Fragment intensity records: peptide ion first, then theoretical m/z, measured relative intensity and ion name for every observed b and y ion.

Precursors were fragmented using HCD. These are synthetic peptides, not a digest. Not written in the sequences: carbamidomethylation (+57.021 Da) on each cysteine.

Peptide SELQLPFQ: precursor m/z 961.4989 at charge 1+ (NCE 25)
> mz:147.076 int:7 = y1
> mz:217.082 int:4 = b2
> mz:294.145 int:5 = y2
> mz:330.166 int:9 = b3
> mz:391.198 int:100 = y3
> mz:458.225 int:27 = b4
> mz:504.282 int:22 = y4
> mz:571.309 int:33 = b5
> mz:632.340 int:2 = y5
> mz:668.361 int:3 = b6
> mz:745.424 int:2 = y6
> mz:815.430 int:5 = b7

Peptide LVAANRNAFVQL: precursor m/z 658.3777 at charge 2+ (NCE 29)
> mz:132.102 int:9 = y1
> mz:213.160 int:44 = b2
> mz:260.160 int:44 = y2
> mz:284.197 int:13 = b3
> mz:355.234 int:2 = b4
> mz:359.229 int:8 = y3
> mz:370.214 int:2 = b7++
> mz:405.733 int:15 = b8++
> mz:479.267 int:15 = b9++
> mz:506.297 int:3 = y4
> mz:528.801 int:8 = b10++
> mz:592.830 int:6 = b11++
> mz:625.378 int:5 = b6
> mz:739.421 int:5 = b7
> mz:810.458 int:28 = b8
> mz:847.478 int:6 = y7
> mz:957.526 int:75 = b9
> mz:961.521 int:6 = y8
> mz:1032.558 int:12 = y9
> mz:1056.595 int:100 = b10
> mz:1103.596 int:45 = y10
> mz:1184.653 int:6 = b11
> mz:1202.664 int:4 = y11

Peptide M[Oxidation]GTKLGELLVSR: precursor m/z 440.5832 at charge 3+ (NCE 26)
> mz:175.119 int:7 = y1
> mz:181.113 int:2 = y3++
> mz:205.064 int:4 = b2
> mz:237.655 int:9 = y4++
> mz:262.151 int:27 = y2
> mz:294.197 int:2 = y5++
> mz:306.112 int:1 = b3
> mz:361.219 int:100 = y3
> mz:367.181 int:5 = b7++
> mz:423.723 int:6 = b8++
> mz:474.303 int:77 = y4
> mz:507.819 int:4 = y9++
> mz:547.291 int:2 = b5
> mz:558.343 int:2 = y10++
> mz:586.854 int:11 = y11++
> mz:587.388 int:22 = y5
> mz:604.312 int:2 = b6
> mz:733.355 int:21 = b7
> mz:773.452 int:9 = y7
> mz:846.439 int:16 = b8
> mz:886.536 int:5 = y8
> mz:959.523 int:1 = b9